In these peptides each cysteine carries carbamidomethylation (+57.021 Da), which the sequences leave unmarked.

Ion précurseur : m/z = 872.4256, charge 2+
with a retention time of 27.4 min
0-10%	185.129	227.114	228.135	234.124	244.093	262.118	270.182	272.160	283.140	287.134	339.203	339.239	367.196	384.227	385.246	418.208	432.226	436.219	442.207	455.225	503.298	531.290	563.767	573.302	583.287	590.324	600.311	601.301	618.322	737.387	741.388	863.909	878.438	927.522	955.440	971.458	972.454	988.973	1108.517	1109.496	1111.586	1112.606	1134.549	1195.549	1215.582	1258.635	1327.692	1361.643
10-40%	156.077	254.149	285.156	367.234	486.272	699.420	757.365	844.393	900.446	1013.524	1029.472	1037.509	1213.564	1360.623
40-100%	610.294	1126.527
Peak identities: y(3)+ at 367.196 | y(6)+ at 737.387 | y(7)+ at 900.446 | y(8)+ at 1013.524 | y(12)+ at 1327.692 | b(9)+ at 844.393 | b(13)-NH3+ at 1360.623 | p-NH3++ at 863.909
Ranked matches:
1) TAN(+0.98)EGGSLLYEQLGYK (strong, 90%)
Molecular formula: C77H118N18O28
Theoretical neutral mass: 1742.8363 Da
Error: +0.2 ppm
Matched intensity: 12%
Cleavages seen: 5 of 15
Measured neutral mass: 1742.837 Da

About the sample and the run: The sample was sourced from Homo sapiens. Recorded for this sample: strain: HEK293T; material: virus-like particles; genotype: GAG-MYD88 bait. Proteins were digested with trypsin. MS2 fragmentation method: HCD.